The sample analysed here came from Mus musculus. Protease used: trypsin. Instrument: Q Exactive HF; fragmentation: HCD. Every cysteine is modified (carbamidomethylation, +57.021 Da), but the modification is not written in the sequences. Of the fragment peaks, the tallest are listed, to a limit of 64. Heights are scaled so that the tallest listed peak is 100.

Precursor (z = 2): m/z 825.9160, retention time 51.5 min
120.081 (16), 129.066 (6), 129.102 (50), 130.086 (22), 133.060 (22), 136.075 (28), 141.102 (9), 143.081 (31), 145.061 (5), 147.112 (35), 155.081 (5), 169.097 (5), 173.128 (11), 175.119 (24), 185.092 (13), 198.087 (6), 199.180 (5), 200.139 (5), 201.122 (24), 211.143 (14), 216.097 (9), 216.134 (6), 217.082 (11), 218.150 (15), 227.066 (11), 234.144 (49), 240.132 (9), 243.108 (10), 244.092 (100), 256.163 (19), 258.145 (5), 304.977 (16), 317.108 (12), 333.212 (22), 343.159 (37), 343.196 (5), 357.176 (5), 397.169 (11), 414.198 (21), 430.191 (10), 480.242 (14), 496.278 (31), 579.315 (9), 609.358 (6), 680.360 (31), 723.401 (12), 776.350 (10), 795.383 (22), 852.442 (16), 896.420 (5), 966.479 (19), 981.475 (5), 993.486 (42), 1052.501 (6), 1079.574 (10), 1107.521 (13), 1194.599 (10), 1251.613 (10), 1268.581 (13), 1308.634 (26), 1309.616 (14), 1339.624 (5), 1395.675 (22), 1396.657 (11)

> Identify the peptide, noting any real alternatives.
AALSGGDLNENLYVSK, probability 99%

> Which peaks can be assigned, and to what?
147.112: y1
234.144: y2
333.212: y3
496.278: y4
609.358: y5
723.401: y6
852.442: y7
966.479: y8
1079.574: y9
1194.599: y10
1251.613: y11
1308.634: y12
1395.675: y13
143.081: b2
256.163: b3
343.196: b4
129.102: y1-H2O
130.086: y1-NH3
216.134: y2-H2O
240.132: int(LSG-H2O)
258.145: int(LSG)
317.108: int(SGGD)
343.159: int(DLN)
357.176: int(LNE)
136.075: Y immonium

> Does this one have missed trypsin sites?
No site was missed.

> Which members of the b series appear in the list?
b2, b3 and b4.

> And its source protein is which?
Zinc finger protein 280B (Zfp280b, Q505F4), residues 165 to 180.

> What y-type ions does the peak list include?
y1, y2, y3, y4, y5, y6, y7, y8, y9, y10, y11, y12 and y13.